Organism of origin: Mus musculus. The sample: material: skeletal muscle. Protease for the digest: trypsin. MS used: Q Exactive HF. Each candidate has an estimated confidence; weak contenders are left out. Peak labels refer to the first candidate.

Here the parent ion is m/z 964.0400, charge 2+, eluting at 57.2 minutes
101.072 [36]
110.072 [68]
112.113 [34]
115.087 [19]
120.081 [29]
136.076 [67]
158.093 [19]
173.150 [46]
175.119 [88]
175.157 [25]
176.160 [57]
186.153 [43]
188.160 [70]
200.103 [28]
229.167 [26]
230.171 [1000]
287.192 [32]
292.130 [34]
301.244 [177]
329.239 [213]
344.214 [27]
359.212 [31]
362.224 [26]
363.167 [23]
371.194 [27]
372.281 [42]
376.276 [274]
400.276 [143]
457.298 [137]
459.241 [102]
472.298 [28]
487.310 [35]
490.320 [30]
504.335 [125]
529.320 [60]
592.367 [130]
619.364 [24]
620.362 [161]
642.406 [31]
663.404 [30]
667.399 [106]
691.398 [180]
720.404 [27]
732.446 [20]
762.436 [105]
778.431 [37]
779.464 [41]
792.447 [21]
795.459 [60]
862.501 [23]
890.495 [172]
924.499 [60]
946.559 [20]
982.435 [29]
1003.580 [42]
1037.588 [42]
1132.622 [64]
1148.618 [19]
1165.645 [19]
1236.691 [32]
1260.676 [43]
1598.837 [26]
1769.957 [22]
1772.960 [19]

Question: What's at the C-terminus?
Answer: It is lysine (K).

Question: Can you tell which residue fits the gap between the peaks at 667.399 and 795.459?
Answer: The peaks are 128.060 apart, matching glutamine (Q) with residue mass 128.059.

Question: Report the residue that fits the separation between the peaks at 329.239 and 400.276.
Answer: A gap of 71.037 fits alanine (A), residue mass 71.037.

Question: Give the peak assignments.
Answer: 376.276 [y1 +K[TMT6plex]] | 504.335 [y2 +Q] | 667.399 [y3 +Y] | 795.459 [y4 +Q] | 924.499 [y5 +E] | 1037.588 [y6 +L] | 1165.645 [y7 +Q] | 1236.691 [y8 +A] | 1598.837 [y12] | 329.239 [b1 +[TMT6plex]-V] | 400.276 [b2 +A] | 457.298 [b3 +G] | 620.362 [b4 +Y] | 691.398 [b5 +A] | 762.436 [b6 +A] | 890.495 [b7 +Q] | 1003.580 [b8 +L] | 1132.622 [b9 +E] | 1260.676 [b10 +Q] | 487.310 [y2-NH3] | 778.431 [y4-NH3] | 1148.618 [y7-NH3] | 301.244 [a1] | 372.281 [a2] | 592.367 [a4] | 663.404 [a5] | 862.501 [a7] | 200.103 [int(AQ)] | 292.130 [int(QY)] | 363.167 [int(AGYA)] | 371.194 [int(QLE)] | 101.072 [imm Q] | 136.076 [imm Y] | 230.171 [tag ion]

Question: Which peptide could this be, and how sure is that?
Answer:
#1 [TMT6plex]-VAGYAAQLEQYQK[TMT6plex] | 99%

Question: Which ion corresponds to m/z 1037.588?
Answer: Identity of m/z 1037.588: y6 - the last 6 residues (LEQYQK), charge 1+.

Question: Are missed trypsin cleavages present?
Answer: Missed sites: 0.

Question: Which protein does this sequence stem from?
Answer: Alpha-soluble NSF attachment protein (Napa, Q9DB05), residues 168 to 180.

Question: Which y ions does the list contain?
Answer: y1, y2, y3, y4, y5, y6, y7, y8 and y12.